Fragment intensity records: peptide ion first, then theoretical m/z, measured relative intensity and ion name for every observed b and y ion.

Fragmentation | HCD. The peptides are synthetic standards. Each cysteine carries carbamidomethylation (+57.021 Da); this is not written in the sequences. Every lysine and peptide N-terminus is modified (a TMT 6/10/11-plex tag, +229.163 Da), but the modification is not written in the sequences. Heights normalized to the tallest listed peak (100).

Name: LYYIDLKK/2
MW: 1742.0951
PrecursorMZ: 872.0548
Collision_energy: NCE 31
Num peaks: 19
343.254 67 b1
376.276 45 y1
481.326 11 y4^2
506.318 51 b2
537.868 5 y5^2
619.400 13 y6^2
669.381 40 b3
684.421 23 b7^2
700.931 26 y7^2
733.534 24 y2
782.465 25 b4
846.618 100 y3
897.492 96 b5
961.645 44 y4
1010.576 10 b6
1074.729 35 y5
1237.792 42 y6
1367.834 16 b7
1400.855 47 y7

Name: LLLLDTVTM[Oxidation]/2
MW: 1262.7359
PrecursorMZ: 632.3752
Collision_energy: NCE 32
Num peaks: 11
166.053 49 y1
267.101 100 y2
343.254 7 b1
366.169 4 y3
456.338 12 b2
569.422 26 b3
682.506 19 b4
797.533 38 b5
898.581 40 b6
997.649 19 b7
1098.697 10 b8

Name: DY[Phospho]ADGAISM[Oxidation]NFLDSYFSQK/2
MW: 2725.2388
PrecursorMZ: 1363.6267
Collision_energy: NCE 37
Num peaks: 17
345.197 50 b1
376.276 63 y1
504.334 34 y2
588.227 20 b2
591.366 61 y3
659.264 18 b3
738.435 44 y4
774.291 100 b4
831.312 24 b5
901.498 21 y5
902.349 66 b6
988.530 66 y6
1015.434 41 b7
1102.466 3 b8
1103.557 24 y7
1216.641 16 y8
1477.752 9 y10